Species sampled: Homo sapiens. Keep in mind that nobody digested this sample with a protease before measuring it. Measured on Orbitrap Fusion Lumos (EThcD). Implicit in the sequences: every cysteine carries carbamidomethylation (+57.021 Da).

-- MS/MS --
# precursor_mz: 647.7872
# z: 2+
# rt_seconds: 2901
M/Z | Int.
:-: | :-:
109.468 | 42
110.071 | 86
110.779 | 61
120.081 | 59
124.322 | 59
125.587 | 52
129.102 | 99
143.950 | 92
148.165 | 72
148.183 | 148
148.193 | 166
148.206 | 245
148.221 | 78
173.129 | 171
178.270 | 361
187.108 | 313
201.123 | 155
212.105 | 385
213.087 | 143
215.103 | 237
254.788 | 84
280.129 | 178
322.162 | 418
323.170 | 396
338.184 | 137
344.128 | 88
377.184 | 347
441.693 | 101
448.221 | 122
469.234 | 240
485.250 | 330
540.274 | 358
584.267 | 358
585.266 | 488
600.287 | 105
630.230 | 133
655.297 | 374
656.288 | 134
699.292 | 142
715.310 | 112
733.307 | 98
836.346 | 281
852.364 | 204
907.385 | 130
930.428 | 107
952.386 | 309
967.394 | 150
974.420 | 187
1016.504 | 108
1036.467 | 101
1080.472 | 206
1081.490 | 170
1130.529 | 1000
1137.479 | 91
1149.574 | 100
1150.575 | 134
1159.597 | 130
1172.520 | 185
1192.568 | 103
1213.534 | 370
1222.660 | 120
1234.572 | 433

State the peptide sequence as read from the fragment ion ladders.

The precursor m/z of 647.7872 at charge 2+ translates to a neutral mass of 1293.560 Da.

In the y series, reading runs from the C-terminus and begins at water plus a proton (19.018):
y2 338.184: +319.166 = a gap that may be R + Y (this step gives no order)
y3 485.250: +147.066 = F
y4 600.287: +115.037 = D
y5 715.310: +115.023 = D
y6 852.364: +137.054 = H
y7 967.394: +115.030 = D
y8 1080.472: +113.078 = L/I
From the last y ion to the intact peptide (MH+): 214.10 = a gap that may be D + V (this step gives no order)

Together the steps give <214.10>LDHDDF<319.166>, with each open stretch written as its mass. L = Leu or Ile.

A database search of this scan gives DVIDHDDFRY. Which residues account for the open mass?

DV accounts for the 214.10 gap (calc. 214.095).
RY accounts for the 319.166 gap (calc. 319.164).
The peptide's calculated mass is 1293.563 Da.

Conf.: 99%
Identified fragments: c9 (1130.529), z4+H (585.266), z2 (322.162), z2+H (323.170), z4 (584.267), y3 (485.250), a2 (187.108), z7+H (952.386), z6 (836.346), z3 (469.234), b2 (215.103), y8 (1080.472), y6 (852.364), c8 (974.420), y7 (967.394), z5 (699.292), y2 (338.184), y5 (715.310), y4 (600.287), Imm-H (110.071), Imm-F (120.081)